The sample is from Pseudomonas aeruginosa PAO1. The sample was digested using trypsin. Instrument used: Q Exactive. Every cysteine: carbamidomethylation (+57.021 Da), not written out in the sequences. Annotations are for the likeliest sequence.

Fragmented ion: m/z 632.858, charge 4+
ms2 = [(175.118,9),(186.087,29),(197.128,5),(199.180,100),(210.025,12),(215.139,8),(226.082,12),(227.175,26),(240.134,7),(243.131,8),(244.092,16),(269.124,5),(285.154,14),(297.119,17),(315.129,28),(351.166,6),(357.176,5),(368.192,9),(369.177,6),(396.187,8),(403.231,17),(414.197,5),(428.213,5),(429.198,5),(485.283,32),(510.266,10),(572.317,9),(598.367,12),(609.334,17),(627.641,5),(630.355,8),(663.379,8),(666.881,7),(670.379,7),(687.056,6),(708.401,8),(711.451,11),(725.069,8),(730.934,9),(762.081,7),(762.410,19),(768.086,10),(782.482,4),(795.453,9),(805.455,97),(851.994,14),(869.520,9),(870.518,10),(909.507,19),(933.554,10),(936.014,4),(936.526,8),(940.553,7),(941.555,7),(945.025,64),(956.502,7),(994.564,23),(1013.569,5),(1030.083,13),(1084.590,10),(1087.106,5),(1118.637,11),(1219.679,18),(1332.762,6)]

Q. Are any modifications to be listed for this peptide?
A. No, none to report.

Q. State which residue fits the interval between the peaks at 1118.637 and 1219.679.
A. The residue matching the gap of 101.042 is threonine (T), residue mass 101.048.

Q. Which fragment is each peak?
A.
* 175.118 = y1+
* 186.087 = int NA
* 197.128 = int PV
* 199.180 = a2+
* 215.139 = int IT
* 226.082 = int EN-H2O
* 227.175 = b2+
* 244.092 = int EN
* 285.154 = int NAV
* 297.119 = int ENA-H2O
* 315.129 = int ENA
* 357.176 = int IEN
* 403.231 = y7++
* 414.197 = int ENAV
* 428.213 = int IENA
* 429.198 = int ADLE
* 510.266 = y4+
* 609.334 = y5+
* 630.355 = y17+++
* 663.379 = y18+++
* 666.881 = y12++
* 687.056 = y19+++
* 708.401 = y6+
* 725.069 = y20+++
* 730.934 = y13++
* 768.086 = y21+++
* 795.453 = y14++
* 805.455 = y7+
* 851.994 = y15++
* 909.507 = y16++
* 933.554 = y8+
* 936.014 = y17-H2O++
* 936.526 = y17-NH3++
* 945.025 = y17++
* 994.564 = y18++
* 1030.083 = y19++
* 1087.106 = y20++
* 1118.637 = y10+
* 1219.679 = y11+
* 1332.762 = y12+

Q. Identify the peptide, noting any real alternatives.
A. IIENAVADLEKITGQKPVVTYAR
Posterior probability: 99%